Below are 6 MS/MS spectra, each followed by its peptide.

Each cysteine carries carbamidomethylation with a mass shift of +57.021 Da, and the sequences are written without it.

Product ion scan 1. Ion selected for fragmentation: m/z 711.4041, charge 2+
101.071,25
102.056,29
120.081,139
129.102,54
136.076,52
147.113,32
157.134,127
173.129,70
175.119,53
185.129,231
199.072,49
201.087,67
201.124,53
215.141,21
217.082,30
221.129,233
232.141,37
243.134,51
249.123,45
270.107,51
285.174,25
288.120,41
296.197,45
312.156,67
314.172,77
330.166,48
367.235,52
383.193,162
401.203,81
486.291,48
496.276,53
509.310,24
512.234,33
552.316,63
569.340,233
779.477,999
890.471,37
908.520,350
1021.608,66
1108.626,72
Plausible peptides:
1) LAESIEPLPPVTR	99%
Neutral mass: 1420.794 Da
Stretches of unproven order: L1-A2, P7-L8, P9-T12
Ions assigned:
- immonium E, 102.056
- a2, 157.134
- int SI-CO, 173.129
- y1, 175.119
- b2, 185.129
- int ES-H2O, 199.072
- int AE, 201.087
- int SI, 201.124
- int IE-CO, 215.141
- int ES, 217.082
- int IE, 243.134
- int AES-H2O, 270.107
- int AES, 288.120
- int ESI-H2O, 312.156
- b3, 314.172
- int ESI, 330.166
- b4-H2O, 383.193
- b4, 401.203
- b5-H2O, 496.276
- y5-NH3, 552.316
- y5, 569.340
- y7, 779.477
- y8, 908.520
- y9, 1021.608
- y10, 1108.626

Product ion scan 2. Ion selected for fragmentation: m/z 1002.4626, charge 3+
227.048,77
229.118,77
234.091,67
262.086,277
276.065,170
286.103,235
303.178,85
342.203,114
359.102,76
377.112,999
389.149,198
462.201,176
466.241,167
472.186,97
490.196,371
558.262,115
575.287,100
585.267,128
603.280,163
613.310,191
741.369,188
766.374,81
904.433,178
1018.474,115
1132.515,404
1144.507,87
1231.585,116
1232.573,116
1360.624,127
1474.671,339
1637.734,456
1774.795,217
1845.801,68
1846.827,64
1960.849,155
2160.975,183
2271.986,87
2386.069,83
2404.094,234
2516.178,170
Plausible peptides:
1) TCDLLLESIDAHYNEVNNYQFYQR	99%
Neutral mass: 3004.366 Da
Stretches of unproven order: T1-C2, L6-E7, S8-I9, D10-A11, Q23-R24
Ions assigned:
- int DL, 229.118
- a2, 234.091
- b2, 262.086
- int CD, 276.065
- y2, 303.178
- int DLL, 342.203
- b3-H2O, 359.102
- b3, 377.112
- int CDL, 389.149
- a4, 462.201
- y3, 466.241
- b4-H2O, 472.186
- b4, 490.196
- a5, 575.287
- b5-H2O, 585.267
- b5, 603.280
- y4, 613.310
- y5, 741.369
- y6, 904.433
- y7, 1018.474
- y8, 1132.515
- b11, 1231.585
- y10, 1360.624
- y11, 1474.671
- y12, 1637.734
- b15, 1774.795
- y15, 1960.849
- y17, 2160.975
- y18-H2O, 2271.986
- y19-NH3, 2386.069
- y20, 2516.178

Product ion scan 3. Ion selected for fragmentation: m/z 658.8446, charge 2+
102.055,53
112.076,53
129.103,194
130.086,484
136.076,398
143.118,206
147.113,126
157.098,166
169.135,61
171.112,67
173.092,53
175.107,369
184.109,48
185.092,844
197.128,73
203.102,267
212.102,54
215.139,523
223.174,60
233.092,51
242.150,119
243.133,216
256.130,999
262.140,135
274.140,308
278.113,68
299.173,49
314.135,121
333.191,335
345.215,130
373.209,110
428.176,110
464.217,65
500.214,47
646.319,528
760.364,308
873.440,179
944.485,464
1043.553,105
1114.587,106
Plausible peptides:
1) TTAVAINPTDWK	99%
Neutral mass: 1315.675 Da
Stretches of unproven order: P8-D10
Ions assigned:
- y1-H2O, 129.103
- y1-NH3, 130.086
- int AV-CO, 143.118
- y1, 147.113
- int AV, 171.112
- int TA, 173.092
- a2, 175.107
- int NP-CO, 184.109
- b2-H2O, 185.092
- b2, 203.102
- int NP, 212.102
- int AVA, 242.150
- b3-H2O, 256.130
- b3, 274.140
- int AIN, 299.173
- int PTD, 314.135
- y2, 333.191
- a4, 345.215
- b4, 373.209
- int NPTD, 428.176
- int PTDW, 500.214
- y5, 646.319
- y6, 760.364
- y7, 873.440
- y8, 944.485
- y9, 1043.553
- y10, 1114.587

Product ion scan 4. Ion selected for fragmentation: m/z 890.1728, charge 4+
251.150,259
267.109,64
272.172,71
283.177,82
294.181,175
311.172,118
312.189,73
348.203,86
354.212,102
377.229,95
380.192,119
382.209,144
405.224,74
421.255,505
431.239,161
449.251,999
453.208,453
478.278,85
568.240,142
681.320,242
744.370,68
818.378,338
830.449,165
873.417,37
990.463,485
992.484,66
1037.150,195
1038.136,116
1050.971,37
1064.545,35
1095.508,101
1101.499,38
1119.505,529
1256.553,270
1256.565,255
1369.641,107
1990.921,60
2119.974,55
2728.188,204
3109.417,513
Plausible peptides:
1) TPLHPGGVAPHQEHTELEEELHETAHIDYDR	90%
Neutral mass: 3556.662 Da
Stretches of unproven order: T1-L3, P5-A9, P10-E20, T24-A25, Y29-R31
Ions assigned:
- int LH, 251.150
- int EH, 267.109
- b3-H2O, 294.181
- int PGGV, 311.172
- b3, 312.189
- int PLH, 348.203
- int ELH, 380.192
- int PGGVA, 382.209
- int LHPG, 405.224
- a4, 421.255
- b4-H2O, 431.239
- b4, 449.251
- y3, 453.208
- y4, 568.240
- y5, 681.320
- y6, 818.378
- b9, 830.449
- y8, 990.463
- y27^3, 1037.150
- y9-H2O, 1101.499
- y9, 1119.505
- y10, 1256.565
- y11, 1369.641
- y27, 3109.417

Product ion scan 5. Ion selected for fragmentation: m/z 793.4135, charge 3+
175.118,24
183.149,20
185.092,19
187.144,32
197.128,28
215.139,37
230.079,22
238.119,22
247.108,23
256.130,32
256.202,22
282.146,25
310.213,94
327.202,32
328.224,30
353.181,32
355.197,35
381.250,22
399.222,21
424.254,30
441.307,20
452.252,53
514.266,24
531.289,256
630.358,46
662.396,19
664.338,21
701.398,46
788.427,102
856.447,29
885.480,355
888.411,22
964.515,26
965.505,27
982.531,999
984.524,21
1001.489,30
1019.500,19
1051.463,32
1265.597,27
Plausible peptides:
1) LTILADNDYYTLPPSAVPTTGR	99%
Neutral mass: 2377.219 Da
Stretches of unproven order: L1-T2, A5-D8, Y10-L12, P18-G21
Ions assigned:
- y1, 175.118
- int PS, 185.092
- a2, 187.144
- b2-H2O, 197.128
- b2, 215.139
- int DN, 230.079
- int PSA-H2O, 238.119
- int PSA, 256.130
- int PPS, 282.146
- b3-H2O, 310.213
- b3, 328.224
- int PPSA, 353.181
- int PSAV, 355.197
- int VPTT, 399.222
- b4, 441.307
- int PPSAV, 452.252
- y5-NH3, 514.266
- y5, 531.289
- y6, 630.358
- y7, 701.398
- y8, 788.427
- b8, 856.447
- y9, 885.480
- y10-H2O, 964.515
- y10-NH3, 965.505
- y10, 982.531
- b9-H2O, 1001.489
- b9, 1019.500
- b11-H2O, 1265.597

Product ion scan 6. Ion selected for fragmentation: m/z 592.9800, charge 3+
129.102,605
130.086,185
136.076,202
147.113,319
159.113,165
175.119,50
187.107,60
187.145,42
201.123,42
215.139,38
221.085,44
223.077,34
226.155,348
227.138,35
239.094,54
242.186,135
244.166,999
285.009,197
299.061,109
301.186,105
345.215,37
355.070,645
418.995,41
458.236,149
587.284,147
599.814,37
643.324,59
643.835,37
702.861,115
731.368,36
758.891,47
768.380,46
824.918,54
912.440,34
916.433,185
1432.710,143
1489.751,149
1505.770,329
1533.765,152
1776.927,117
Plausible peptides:
1) SVRDEIRENVSFTPK	99%
Neutral mass: 1775.918 Da
Stretches of unproven order: S1-V2, R3-D4, I6-V10
Ions assigned:
- y1-H2O, 129.102
- y1-NH3, 130.086
- y1, 147.113
- a2, 159.113
- b2, 187.107
- y2-H2O, 226.155
- y2-NH3, 227.138
- y2, 244.166
- y3, 345.215
- b4, 458.236
- b5, 587.284
- b10^2, 599.814
- b11^2, 643.324
- b12, 1432.710
- a13, 1505.770
- b13, 1533.765
- p, 1776.927

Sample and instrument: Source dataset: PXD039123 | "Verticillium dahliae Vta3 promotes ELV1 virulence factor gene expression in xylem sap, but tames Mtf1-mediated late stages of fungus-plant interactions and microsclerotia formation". The sample material stems from Verticillium dahliae JR2. Protease used: trypsin. Run on Q Exactive HF. These are deconvoluted peaks, so an ion of higher charge, the precursor included, can appear at its 1+ m/z.